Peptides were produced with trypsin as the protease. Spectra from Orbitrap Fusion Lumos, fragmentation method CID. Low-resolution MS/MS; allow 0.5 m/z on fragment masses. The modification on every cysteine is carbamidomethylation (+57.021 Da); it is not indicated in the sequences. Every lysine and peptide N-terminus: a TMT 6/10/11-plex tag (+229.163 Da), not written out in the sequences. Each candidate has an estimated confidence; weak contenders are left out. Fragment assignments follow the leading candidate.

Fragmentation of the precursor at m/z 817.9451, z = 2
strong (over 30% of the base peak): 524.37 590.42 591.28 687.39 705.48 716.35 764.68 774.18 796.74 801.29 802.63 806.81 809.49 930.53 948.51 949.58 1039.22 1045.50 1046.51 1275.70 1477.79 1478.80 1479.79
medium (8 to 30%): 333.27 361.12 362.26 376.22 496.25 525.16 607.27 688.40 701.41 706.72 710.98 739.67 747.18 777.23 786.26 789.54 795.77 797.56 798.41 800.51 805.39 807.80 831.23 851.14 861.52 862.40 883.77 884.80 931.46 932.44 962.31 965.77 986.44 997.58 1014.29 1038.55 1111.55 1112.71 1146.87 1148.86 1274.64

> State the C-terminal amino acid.
K = lysine.

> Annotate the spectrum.
* 333.27 = a1
* 361.12 = b1
* 376.22 = y1
* 496.25 = a2
* 524.37 = b2
* 590.42 = y3
* 687.39 = b3
* 705.48 = y4
* 861.52 = y6
* 930.53 = b6
* 931.46 = b6 M+1
* 948.51 = y7
* 1045.50 = b7
* 1046.51 = b7 M+1
* 1111.55 = y8
* 1274.64 = y9

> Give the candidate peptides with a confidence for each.
MYYSGVDLTK (99%)

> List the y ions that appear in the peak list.
y1, y3, y4, y6, y7, y8 and y9.

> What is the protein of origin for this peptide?
Ceruloplasmin (Cp, P13635), residues 532 to 541.

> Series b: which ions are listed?
b1, b2, b3, b6 and b7.

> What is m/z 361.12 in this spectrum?
m/z 361.12 = b1; the first residue (M), charge 1+.